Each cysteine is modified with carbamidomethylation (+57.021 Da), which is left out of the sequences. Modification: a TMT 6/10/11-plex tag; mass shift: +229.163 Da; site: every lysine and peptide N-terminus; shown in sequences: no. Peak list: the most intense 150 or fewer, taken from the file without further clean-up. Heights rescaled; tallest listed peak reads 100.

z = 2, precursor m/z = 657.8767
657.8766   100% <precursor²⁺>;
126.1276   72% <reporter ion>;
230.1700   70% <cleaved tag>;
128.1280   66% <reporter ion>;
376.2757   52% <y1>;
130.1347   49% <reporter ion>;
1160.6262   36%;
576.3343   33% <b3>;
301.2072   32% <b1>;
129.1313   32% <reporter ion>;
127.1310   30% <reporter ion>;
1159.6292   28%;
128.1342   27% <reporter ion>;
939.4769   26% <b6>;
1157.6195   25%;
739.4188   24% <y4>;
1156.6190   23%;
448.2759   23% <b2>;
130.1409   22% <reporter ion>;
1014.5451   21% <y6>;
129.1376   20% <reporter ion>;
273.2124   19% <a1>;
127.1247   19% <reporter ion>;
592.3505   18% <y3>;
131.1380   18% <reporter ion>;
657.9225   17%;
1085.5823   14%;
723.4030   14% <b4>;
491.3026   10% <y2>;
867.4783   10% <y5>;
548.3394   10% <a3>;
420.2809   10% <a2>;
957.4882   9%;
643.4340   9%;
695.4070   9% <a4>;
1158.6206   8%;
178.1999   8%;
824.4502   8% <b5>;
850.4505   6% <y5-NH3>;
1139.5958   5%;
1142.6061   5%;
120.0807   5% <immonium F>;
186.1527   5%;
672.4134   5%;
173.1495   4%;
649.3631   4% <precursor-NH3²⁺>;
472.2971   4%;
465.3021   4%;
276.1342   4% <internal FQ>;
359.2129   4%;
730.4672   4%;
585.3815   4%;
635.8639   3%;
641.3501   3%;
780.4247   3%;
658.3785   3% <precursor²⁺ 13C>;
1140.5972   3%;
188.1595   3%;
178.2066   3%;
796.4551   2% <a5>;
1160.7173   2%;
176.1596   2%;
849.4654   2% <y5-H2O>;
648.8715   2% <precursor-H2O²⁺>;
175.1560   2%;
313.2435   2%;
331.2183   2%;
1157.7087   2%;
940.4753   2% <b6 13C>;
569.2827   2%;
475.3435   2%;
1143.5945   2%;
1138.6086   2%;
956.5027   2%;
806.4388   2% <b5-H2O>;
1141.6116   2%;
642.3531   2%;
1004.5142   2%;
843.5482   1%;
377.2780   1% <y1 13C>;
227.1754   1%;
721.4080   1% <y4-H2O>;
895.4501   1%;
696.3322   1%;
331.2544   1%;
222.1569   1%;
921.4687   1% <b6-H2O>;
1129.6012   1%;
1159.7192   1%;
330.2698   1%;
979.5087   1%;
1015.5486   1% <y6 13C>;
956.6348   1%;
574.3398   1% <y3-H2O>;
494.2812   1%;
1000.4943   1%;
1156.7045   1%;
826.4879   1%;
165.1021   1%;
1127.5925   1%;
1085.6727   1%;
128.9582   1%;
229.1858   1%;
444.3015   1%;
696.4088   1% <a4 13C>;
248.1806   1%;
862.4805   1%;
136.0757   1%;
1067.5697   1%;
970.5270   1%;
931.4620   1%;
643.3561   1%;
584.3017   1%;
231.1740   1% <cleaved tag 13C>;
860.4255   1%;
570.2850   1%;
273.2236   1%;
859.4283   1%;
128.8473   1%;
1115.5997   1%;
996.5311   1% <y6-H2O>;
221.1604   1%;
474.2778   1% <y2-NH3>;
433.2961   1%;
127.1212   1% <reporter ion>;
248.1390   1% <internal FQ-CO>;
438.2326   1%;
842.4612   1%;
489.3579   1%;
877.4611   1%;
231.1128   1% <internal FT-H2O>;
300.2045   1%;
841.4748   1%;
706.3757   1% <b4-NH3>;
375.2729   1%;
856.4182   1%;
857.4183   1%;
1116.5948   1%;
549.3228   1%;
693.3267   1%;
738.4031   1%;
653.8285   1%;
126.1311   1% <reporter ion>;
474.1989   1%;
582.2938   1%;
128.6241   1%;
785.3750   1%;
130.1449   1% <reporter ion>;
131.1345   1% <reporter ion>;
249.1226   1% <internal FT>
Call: AFQFTDK (prob. 99%)
PTMs: only the fixed ones
Precursor mass error: +0.2 ppm
Share of listed intensity explained: 74%
Taxon: Mus musculus
Measured neutral mass: 1313.739 Da
Order not fixed by the main ion series: none

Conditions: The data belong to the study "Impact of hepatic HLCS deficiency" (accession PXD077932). Species sampled: Mus musculus. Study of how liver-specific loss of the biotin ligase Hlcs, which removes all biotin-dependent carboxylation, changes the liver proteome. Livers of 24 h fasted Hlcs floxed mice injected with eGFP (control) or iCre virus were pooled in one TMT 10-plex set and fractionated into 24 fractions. Conditions of this sample: run type: fraction series; material: liver; genotype: Hlcs floxed; time: 24 h fasted; tmt mix: eGFP-injected control and iCre-injected Hlcs liver knockout; fraction: 10. Proteolysis was carried out with trypsin. Run on Orbitrap Fusion Lumos, fragmented with HCD.